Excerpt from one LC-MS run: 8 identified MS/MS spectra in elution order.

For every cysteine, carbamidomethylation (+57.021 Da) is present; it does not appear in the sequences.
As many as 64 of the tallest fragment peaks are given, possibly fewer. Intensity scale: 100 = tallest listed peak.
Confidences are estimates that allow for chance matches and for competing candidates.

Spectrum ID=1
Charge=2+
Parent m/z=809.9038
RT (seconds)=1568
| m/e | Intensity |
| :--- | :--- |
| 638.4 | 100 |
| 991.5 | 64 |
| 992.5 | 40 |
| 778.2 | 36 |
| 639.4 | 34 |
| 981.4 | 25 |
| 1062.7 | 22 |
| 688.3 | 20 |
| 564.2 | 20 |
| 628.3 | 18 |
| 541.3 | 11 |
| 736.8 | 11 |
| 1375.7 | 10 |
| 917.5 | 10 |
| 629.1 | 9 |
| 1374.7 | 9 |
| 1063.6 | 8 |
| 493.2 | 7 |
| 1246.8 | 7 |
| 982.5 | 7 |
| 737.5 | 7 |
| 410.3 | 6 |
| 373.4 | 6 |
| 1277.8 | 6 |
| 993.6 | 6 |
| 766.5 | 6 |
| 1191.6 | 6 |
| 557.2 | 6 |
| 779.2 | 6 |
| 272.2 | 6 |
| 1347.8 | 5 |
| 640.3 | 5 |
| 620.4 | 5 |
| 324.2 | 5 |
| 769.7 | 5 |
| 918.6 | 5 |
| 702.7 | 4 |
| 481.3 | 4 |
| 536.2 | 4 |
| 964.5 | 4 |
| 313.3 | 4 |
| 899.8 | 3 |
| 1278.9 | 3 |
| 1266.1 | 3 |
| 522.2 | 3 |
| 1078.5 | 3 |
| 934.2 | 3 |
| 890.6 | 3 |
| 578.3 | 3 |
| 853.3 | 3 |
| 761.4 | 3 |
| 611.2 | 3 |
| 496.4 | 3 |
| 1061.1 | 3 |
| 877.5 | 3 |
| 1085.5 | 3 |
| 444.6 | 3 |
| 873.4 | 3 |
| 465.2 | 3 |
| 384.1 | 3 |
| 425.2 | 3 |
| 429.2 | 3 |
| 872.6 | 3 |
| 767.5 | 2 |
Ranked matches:
1) M[Oxidation]PPSQAPQQPPATPR [99%]
Observed mass: 1617.793 Da | Residues whose order the peaks leave open: P7-Q8, P11-A12, P14-R15
Annotation:
272.2	y2
324.2	b3-18
373.4	y3
429.2	b4
496.4	y9^2
541.3	y5
557.2	b5
611.2	b6-17
620.4	y6-18
628.3	b6
629.1	b6+i
638.4	y6
639.4	y6+i
688.3	y13^2
736.8	y14^2
766.5	y7
767.5	y7+i
853.3	b8
877.5	y8-17
964.5	b9-17
981.4	b9
982.5	b9+i
991.5	y9
992.5	y9+i
1062.7	y10
1063.6	y10+i
1078.5	b10
1246.8	b12
1277.8	y12
1278.9	y12+i
1347.8	b13
1374.7	y13

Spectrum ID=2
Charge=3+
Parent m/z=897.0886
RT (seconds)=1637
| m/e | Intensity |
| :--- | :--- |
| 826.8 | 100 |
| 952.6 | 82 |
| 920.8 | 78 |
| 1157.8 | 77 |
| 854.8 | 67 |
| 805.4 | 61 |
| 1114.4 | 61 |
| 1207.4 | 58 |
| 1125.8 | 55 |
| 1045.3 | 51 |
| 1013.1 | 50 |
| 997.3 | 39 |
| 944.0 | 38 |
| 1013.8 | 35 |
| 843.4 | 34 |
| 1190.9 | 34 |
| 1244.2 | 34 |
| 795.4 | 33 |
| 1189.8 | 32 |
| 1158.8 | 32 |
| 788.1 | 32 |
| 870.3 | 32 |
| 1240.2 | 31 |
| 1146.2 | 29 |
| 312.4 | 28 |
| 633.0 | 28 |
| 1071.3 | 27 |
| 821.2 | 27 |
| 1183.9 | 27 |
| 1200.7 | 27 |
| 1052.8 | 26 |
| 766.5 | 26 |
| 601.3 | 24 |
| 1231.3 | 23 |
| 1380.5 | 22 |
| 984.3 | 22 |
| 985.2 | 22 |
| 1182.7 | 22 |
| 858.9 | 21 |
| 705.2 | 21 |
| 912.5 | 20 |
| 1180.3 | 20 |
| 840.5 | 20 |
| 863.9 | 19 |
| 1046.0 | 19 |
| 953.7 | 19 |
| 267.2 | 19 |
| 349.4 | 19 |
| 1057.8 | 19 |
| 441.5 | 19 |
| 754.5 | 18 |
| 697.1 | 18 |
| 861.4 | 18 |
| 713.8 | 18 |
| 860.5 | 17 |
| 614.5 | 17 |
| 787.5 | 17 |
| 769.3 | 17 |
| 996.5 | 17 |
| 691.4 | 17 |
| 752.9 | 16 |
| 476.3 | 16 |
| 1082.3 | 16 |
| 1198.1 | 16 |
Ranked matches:
1) VLVSSDGKPLADKDYCNEEM[Oxidation]KM[Oxidation]K [90%]
Observed mass: 2688.244 Da | Residues whose order the peaks leave open: V1-V3, S5-D6, G7-K8, P9-D12, K13-D14, C16-K23
Annotation:
312.4	b3
601.3	b6
633.0	y9^2
697.1	y17^3
713.8	b14^2
754.5	y11^2
795.4	b15^2
952.6	y15^2
996.5	b10 or b18^2
1045.3	y17^2
1146.2	y19^2
1182.7	b12
1189.8	y20^2

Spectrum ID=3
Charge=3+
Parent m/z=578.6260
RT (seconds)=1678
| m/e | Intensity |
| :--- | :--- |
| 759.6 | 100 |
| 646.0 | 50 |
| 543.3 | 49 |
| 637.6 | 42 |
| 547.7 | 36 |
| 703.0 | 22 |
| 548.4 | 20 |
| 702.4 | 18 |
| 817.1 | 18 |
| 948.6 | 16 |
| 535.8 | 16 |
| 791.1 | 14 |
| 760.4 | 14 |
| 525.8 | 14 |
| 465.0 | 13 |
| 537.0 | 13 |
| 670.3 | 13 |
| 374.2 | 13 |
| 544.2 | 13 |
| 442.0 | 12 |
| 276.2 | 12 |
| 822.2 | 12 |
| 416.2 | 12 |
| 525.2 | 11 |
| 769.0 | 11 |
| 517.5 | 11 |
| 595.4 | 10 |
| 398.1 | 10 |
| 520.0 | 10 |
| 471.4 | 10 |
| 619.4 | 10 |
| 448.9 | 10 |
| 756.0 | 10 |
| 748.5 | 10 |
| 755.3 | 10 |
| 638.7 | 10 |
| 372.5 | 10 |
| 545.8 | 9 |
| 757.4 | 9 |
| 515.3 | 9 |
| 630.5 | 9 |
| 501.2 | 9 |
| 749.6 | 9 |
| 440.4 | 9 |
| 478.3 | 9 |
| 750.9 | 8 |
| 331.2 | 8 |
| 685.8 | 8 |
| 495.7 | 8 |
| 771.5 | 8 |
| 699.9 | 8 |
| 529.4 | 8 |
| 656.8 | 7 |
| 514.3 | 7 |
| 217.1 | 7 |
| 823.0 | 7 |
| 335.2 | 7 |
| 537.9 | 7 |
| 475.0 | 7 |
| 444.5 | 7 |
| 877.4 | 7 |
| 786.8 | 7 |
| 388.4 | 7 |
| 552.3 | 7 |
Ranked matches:
1) TDNLQITAEESQKTR [99%]
Observed mass: 1732.856 Da | Residues whose order the peaks leave open: S11-K13, T14-R15
Annotation:
217.1	b2
276.2	y2
331.2	b3
388.4	y10^3
475.0	y8^2
514.3	y4-18
525.2	y9^2
619.4	y5
646.0	y11^2
656.8	b12-18^2
702.4	y12^2
748.5	y6
759.6	y13^2
771.5	b14-18^2
817.1	y14^2
877.4	y7
948.6	y8

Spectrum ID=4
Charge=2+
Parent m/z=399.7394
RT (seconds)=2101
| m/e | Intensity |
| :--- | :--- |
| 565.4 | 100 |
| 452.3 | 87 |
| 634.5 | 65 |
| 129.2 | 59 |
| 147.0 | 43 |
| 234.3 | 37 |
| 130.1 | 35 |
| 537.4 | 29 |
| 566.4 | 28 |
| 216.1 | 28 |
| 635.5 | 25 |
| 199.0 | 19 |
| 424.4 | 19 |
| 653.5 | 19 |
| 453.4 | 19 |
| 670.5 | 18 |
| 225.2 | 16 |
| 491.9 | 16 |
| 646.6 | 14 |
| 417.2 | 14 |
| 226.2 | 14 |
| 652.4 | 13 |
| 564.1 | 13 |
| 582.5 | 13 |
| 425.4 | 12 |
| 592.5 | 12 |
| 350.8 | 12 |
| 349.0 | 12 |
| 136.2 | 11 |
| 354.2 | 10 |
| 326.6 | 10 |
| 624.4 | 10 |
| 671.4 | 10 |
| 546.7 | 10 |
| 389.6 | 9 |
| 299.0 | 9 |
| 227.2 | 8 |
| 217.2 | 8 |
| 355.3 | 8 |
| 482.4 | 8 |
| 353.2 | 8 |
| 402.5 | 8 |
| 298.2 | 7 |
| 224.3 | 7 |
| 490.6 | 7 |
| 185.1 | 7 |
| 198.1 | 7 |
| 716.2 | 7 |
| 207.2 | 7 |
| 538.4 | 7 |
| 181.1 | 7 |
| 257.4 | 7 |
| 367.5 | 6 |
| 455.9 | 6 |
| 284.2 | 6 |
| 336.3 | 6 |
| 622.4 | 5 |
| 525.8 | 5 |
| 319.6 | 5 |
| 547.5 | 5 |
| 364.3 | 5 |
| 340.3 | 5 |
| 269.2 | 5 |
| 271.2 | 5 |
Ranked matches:
1) KPEPLSK [99%]
Observed mass: 797.464 Da | Residues whose order the peaks leave open: none
Annotation:
129.2	y1-18
147.0	y1
226.2	b2
234.3	y2
355.3	b3
452.3	b4
453.4	b4+i
537.4	a5
565.4	b5
566.4	b5+i
634.5	b6-18
635.5	b6-18+i
652.4	b6
670.5	y6
671.4	y6+i

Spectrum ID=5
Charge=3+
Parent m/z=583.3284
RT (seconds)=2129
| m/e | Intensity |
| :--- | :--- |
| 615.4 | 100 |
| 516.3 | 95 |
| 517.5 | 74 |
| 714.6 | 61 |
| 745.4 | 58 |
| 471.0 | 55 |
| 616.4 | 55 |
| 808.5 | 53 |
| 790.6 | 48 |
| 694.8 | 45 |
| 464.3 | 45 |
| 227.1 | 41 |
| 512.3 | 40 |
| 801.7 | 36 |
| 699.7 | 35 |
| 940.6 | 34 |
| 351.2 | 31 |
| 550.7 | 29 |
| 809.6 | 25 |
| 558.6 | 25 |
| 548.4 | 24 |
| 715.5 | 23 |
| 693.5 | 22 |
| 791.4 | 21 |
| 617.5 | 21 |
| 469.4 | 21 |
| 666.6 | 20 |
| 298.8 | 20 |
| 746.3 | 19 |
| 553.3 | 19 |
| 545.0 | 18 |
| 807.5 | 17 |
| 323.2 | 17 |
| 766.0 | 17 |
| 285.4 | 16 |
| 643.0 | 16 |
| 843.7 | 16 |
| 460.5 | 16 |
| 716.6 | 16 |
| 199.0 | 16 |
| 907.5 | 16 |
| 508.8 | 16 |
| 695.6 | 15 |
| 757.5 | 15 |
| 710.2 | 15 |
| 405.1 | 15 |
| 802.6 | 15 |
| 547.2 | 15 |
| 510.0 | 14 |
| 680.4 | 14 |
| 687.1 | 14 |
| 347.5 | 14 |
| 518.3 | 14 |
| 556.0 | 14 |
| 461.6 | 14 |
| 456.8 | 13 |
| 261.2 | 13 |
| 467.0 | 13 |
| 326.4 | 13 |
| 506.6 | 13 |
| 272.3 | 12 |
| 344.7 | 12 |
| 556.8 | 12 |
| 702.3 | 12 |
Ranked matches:
1) GGVHLTKDPEVVGQLAK [99%]
Observed mass: 1746.963 Da | Residues whose order the peaks leave open: G1-H4, T6-K7, G13-L15
Annotation:
323.2	a4
351.2	b4
405.1	b8^2
464.3	b5
471.0	y9^2
508.8	b10-18^2
516.3	y5
615.4	y6
643.0	y12^2
693.5	b7
699.7	y13^2
714.6	y7
715.5	y7+i
766.0	b15^2
801.7	b16^2
808.5	b8
809.6	b8+i
843.7	y8
940.6	y9

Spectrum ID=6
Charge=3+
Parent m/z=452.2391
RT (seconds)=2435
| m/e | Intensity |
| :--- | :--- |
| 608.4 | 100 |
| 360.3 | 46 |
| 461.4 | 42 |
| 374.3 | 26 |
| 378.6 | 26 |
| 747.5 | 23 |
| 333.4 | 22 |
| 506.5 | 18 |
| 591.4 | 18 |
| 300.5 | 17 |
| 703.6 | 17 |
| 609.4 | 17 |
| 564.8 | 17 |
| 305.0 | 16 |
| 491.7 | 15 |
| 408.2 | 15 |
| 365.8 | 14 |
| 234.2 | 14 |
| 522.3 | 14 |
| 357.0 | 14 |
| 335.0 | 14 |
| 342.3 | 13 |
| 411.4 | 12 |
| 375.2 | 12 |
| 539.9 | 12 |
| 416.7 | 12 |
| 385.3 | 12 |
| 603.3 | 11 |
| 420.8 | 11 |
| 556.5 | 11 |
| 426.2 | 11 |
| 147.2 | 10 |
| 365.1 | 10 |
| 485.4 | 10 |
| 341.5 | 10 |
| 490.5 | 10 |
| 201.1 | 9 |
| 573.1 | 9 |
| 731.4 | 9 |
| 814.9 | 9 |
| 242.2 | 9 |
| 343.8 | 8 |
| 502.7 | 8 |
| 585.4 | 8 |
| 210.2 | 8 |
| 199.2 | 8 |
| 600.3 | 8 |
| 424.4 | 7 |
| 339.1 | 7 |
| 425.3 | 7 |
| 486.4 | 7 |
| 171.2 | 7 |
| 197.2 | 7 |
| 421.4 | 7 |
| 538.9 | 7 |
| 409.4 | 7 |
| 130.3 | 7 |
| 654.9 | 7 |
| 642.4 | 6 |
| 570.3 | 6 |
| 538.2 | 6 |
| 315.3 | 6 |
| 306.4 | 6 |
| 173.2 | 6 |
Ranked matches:
1) LKEDNFFQVSK [99%]
Observed mass: 1353.695 Da | Residues whose order the peaks leave open: L1-K2, E3-N5
Annotation:
147.2	y1
234.2	y2
242.2	b2
305.0	y5^2
315.3	y3-18
333.4	y3
374.3	b6^2
378.6	y6^2
461.4	y4
591.4	y5-17
600.3	b5
608.4	y5
609.4	y5+i
747.5	b6

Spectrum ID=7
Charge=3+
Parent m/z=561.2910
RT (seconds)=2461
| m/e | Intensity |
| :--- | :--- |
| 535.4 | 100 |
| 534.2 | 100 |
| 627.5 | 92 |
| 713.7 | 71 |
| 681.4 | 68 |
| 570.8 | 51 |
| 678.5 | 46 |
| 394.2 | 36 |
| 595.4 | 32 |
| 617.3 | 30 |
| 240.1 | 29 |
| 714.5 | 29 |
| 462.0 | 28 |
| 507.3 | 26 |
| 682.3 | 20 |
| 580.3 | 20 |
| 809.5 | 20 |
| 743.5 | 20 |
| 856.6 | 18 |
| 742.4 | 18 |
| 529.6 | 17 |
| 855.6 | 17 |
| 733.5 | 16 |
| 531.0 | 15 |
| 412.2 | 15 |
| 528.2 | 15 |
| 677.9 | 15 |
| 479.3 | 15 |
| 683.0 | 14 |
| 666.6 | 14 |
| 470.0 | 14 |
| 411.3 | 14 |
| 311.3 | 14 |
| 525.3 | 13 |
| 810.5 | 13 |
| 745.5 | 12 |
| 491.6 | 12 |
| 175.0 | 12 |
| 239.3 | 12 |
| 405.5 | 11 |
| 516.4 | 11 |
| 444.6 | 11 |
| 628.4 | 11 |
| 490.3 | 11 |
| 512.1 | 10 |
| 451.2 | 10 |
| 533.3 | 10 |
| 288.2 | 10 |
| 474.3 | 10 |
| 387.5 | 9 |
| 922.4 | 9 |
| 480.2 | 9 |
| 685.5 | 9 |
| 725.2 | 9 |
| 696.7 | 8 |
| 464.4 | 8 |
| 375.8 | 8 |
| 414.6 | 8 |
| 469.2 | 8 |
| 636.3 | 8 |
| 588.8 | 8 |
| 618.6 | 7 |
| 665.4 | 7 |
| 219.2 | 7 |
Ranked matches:
1) QQATIAFLKTEM[Oxidation]ER [99%]
Observed mass: 1680.851 Da | Residues whose order the peaks leave open: M12-E13
Annotation:
175.0	y1
239.3	b2-18
240.1	b2-17
405.5	y6^2
411.3	b4-18
412.2	b4-17
451.2	y3
462.0	y7^2
525.3	b5-17
535.4	y8^2
570.8	y9^2
580.3	y4
595.4	b6-18
618.6	y10-18^2
627.5	y10^2
677.9	y11^2
681.4	y5
682.3	y5+i
713.7	y12^2
809.5	y6
810.5	y6+i
922.4	y7

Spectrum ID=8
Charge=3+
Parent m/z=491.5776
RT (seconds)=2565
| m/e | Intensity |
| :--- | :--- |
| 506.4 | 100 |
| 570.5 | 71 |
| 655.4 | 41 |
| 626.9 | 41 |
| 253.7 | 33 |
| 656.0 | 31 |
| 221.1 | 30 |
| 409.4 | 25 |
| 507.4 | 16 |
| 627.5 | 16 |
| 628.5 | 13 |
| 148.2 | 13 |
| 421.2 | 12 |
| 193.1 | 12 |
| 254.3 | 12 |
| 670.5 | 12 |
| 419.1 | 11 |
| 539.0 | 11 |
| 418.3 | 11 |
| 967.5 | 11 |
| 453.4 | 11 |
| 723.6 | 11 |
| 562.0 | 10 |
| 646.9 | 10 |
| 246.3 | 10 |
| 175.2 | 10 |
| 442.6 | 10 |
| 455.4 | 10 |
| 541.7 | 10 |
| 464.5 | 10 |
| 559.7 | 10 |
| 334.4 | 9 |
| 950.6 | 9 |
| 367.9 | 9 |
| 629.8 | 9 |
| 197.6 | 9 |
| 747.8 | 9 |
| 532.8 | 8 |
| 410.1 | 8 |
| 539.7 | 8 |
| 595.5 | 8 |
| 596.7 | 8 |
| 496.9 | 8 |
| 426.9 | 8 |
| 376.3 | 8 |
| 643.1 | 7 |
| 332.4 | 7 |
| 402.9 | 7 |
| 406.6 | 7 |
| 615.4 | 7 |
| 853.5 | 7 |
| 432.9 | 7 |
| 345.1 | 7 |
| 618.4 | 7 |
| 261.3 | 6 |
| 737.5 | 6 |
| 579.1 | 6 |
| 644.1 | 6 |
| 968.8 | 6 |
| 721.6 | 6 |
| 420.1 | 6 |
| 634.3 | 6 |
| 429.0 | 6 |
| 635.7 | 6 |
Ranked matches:
1) YGLFKEDNPYAR [99%]
Observed mass: 1471.711 Da | Residues whose order the peaks leave open: E6-D7
Annotation:
175.2	y1
221.1	b2
246.3	y2
253.7	y4^2
334.4	b3
409.4	y3
418.3	b7-18^2 or y10^3
432.9	y7^2
453.4	a4
496.9	y8^2
506.4	y4
507.4	y4+i
532.8	b9^2
570.5	y9^2
626.9	y10^2
655.4	y11^2
721.6	b6-17
853.5	b7
967.5	b8

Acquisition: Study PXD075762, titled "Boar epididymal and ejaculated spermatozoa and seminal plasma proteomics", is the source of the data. The sample was prepared from Sus scrofa domesticus. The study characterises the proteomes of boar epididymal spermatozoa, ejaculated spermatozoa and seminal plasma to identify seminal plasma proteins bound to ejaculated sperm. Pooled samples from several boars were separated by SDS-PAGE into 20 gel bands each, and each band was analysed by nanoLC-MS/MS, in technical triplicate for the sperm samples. SDS protein extraction, SDS-PAGE (4-20%) cut into 20 bands, in-gel digestion, C18 zip-tip cleanup; nanoLC (PepMap C18 50 cm, 90 min gradient) on LTQ Orbitrap Velos, positive DDA top-20 CID. Sample conditions: strain: Pietrain; material: epididymal spermatozoa; health: mature fertile; fraction: gel band 15; extract: SDS extraction, SDS-PAGE in-gel tryptic digest. The proteins were cleaved with trypsin. Acquisition: CID on LTQ Orbitrap Velos. Fragment masses are of low resolution, good to about 0.5 m/z.